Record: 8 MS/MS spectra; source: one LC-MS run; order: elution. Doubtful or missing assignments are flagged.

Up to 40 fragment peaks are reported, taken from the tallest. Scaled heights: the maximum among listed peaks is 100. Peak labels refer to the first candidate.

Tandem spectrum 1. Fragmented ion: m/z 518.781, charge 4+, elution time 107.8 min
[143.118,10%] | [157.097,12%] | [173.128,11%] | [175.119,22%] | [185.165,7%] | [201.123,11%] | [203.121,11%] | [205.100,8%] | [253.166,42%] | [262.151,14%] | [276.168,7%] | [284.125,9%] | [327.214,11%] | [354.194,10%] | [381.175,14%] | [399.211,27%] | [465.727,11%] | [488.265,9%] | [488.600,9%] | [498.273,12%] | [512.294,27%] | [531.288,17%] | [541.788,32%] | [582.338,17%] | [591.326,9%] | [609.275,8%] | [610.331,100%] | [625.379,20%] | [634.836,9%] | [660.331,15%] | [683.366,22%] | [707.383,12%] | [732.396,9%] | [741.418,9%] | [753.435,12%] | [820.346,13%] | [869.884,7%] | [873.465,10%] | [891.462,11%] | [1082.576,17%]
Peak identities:
m/z 175.119: y1+ +R
m/z 262.151: y2+ +S
m/z 399.211: y3+ +H
m/z 512.294: y4+ +L
m/z 625.379: y5+ +L
m/z 753.435: y6+ +Q
m/z 498.273: y9++ +GGQ
m/z 1082.576: y10+ +S
m/z 541.788: y10++
m/z 591.326: y11++ +V
m/z 634.836: y12++ +S
m/z 683.366: y13++ +P
m/z 488.265: y14+++ +P
m/z 327.214: b2+ +(+57.02)-LR
m/z 610.331: b5+ +PGE
m/z 707.383: b6+ +P
m/z 354.194: b6++
m/z 891.462: b8+ +PS
m/z 660.331: b13++
m/z 143.118: a1+
m/z 582.338: a5+
m/z 284.125: internal PGE
m/z 381.175: internal PGEP
m/z 488.600: y14+++ 13C
Putative IDs:
1. (+57.02)-LRPGEPPSVSGGQQLLHSR: 50%
2. LRPGE(+57.02)PPSVSGGQQLLHSR: 10%
3. none of these: 40%
Too few site-determining ions to place the modification firmly.

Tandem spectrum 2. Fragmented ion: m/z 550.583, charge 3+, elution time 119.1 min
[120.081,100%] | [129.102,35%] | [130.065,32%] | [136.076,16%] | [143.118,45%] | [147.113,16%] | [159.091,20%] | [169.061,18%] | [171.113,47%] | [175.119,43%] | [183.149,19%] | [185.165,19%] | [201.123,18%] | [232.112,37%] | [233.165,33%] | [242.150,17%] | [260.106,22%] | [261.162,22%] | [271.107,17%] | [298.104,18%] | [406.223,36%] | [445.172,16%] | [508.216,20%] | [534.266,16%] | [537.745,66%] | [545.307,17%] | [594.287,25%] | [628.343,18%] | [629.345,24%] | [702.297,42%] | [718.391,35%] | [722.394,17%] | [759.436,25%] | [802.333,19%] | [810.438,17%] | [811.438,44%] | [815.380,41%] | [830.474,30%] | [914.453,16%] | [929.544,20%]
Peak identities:
m/z 147.113: y1+ +K
m/z 508.216: y5+
m/z 702.297: y7+ +GH
m/z 815.380: y8+ +I
m/z 914.453: y9+ +V
m/z 537.745: y10++ +C(+57.02)
m/z 594.287: y11++ +I
m/z 129.102: y1-H2O+
m/z 169.061: b2-H2O+
m/z 298.104: b3-H2O+
m/z 445.172: b4-H2O+
m/z 120.081: imm(F)
Putative IDs:
1. EGEFIC(+57.02)VIGHSGC(+57.02)GK: 99%

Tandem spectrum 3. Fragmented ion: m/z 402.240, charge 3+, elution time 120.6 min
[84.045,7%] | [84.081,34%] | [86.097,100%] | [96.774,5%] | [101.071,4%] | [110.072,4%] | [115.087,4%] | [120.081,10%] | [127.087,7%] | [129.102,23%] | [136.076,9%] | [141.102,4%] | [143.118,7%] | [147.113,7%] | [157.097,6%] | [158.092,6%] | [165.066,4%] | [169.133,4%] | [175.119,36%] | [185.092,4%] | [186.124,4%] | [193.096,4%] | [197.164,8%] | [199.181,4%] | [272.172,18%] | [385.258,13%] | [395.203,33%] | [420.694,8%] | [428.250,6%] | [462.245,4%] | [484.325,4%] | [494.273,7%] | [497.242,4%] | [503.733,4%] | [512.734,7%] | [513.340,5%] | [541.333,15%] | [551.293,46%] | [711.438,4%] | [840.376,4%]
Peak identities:
m/z 175.119: y1+ +R
m/z 395.203: y3+ +GY
m/z 494.273: y4+ +V
m/z 551.293: y5+ +G
m/z 186.124: b1+ +(+57.02)-K
m/z 428.250: b3+ +LE
m/z 541.333: b4+ +I
m/z 711.438: b6+ +IG
m/z 158.092: y1-NH3+
m/z 141.102: b2-H2O++
m/z 513.340: a4+
m/z 129.102: internal GV-CO
m/z 157.097: internal GV
m/z 84.045: imm(E-H2O)
m/z 84.081: imm(K-NH3)
m/z 86.097: imm(L/I)
m/z 136.076: imm(Y)
Putative IDs:
1. (+57.02)-KLEIIGVGYR: 35%
2. KLE(+57.02)IIGVGYR: 30%
3. K(+57.02)LEIIGVGYR: 10%
4. none of these: 25%
Too few site-determining ions to place the modification firmly.

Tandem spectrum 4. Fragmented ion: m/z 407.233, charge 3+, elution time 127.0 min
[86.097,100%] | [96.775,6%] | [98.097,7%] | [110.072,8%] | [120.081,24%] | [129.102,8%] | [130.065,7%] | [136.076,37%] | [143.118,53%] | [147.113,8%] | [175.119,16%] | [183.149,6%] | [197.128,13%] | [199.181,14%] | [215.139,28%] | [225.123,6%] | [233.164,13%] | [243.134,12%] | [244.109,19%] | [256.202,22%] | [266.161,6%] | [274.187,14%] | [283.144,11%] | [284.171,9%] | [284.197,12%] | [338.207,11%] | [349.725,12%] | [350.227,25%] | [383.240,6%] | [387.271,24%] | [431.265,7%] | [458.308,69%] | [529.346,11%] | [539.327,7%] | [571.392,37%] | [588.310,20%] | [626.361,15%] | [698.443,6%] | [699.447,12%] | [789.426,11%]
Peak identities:
m/z 147.113: y1+ +K
m/z 284.171: y2+ +H
m/z 383.240: y3+ +V
m/z 539.327: y5+ +GV
m/z 626.361: y6+ +S
m/z 789.426: y7+ +Y
m/z 284.197: b2+ +(+57.02)-IL
m/z 431.265: b3+ +F
m/z 129.102: y1-H2O+
m/z 266.161: y2-H2O+
m/z 143.118: a1+
m/z 256.202: a2+
m/z 86.097: imm(L/I)
m/z 110.072: imm(H)
m/z 120.081: imm(F)
m/z 136.076: imm(Y)
Putative IDs:
1. (+57.02)-ILFYSGVVHK: 70%
2. none of these: 30%

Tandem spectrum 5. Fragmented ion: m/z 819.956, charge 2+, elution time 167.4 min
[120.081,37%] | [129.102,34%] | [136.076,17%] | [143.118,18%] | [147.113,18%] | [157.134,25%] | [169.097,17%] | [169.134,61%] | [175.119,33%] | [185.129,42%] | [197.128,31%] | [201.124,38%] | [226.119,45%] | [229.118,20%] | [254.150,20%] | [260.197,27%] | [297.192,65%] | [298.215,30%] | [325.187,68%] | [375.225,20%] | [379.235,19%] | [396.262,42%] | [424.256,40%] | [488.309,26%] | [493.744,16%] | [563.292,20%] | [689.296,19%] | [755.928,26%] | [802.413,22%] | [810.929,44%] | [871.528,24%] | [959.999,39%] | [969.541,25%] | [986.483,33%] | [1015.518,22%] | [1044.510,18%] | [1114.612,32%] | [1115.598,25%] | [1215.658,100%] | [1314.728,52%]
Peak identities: -
Putative IDs: no peptide assigned

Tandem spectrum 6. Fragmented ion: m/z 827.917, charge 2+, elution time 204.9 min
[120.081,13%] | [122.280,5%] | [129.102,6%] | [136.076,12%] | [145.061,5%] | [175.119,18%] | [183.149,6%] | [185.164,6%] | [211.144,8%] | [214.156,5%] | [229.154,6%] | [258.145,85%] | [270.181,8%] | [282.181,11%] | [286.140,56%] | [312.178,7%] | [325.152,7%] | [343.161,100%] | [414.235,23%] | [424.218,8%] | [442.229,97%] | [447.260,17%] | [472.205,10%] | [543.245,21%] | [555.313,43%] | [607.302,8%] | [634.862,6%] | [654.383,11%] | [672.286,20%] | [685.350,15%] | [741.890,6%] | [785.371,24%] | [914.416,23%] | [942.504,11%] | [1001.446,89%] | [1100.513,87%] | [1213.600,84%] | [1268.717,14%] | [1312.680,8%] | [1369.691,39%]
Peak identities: -
Putative IDs: no peptide assigned

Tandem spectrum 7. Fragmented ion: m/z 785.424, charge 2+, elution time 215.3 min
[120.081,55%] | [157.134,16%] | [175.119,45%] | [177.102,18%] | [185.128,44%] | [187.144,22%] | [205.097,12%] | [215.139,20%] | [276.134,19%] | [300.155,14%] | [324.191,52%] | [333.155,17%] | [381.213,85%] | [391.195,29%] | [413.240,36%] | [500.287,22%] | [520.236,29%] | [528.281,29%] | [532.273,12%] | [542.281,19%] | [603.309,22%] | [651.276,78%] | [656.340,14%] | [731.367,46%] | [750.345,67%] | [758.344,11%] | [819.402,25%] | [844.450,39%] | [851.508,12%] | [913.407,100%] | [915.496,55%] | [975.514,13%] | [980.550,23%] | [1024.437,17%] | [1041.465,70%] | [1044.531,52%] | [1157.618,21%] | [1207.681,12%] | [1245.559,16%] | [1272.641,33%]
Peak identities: -
Putative IDs: not identified

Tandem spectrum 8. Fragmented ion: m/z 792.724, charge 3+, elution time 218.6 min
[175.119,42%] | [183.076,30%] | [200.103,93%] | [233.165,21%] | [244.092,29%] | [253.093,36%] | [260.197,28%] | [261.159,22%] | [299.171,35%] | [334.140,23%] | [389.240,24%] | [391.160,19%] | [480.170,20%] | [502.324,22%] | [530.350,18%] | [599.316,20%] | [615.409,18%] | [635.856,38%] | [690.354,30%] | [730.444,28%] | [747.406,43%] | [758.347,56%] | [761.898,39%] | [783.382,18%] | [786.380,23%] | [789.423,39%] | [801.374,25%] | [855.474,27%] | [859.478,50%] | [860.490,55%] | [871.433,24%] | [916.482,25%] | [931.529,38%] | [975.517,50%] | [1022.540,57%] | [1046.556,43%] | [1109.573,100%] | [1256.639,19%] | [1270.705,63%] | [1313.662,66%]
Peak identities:
m/z 260.197: y2+ +IK
m/z 389.240: y3+ +E
m/z 502.324: y4+ +L
m/z 615.409: y5+ +L
m/z 859.478: y7+ +ED
m/z 1022.540: y8+ +Y
m/z 1109.573: y9+ +S
m/z 1256.639: y10+ +F
m/z 1313.662: y11+ +G
m/z 200.103: b2+ +AQ
m/z 299.171: b3+ +V
m/z 599.316: b6+ +NSV
m/z 801.374: b8+ +SD
m/z 183.076: b2-NH3+
m/z 786.380: parent-NH3+++
Putative IDs:
1. AQVNSVSDLM(+15.99)GFSYEDLLEIK picked at isotope +2: 99%

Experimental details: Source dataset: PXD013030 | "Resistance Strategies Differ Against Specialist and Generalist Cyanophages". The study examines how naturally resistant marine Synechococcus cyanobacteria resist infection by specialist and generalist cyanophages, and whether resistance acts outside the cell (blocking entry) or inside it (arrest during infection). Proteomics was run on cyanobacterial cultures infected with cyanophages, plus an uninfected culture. Proteins extracted in 2% SDC with sonication, reduced, alkylated and digested twice with trypsin, desalted on C18 tips; label-free reverse-phase nanoLC (180 min gradient) on a Q Exactive Plus, positive mode, top-10 HCD. Sample details: organism: Synechococcus; treatment: cyanophage infection. Digest: trypsin. Fragmentation: HCD.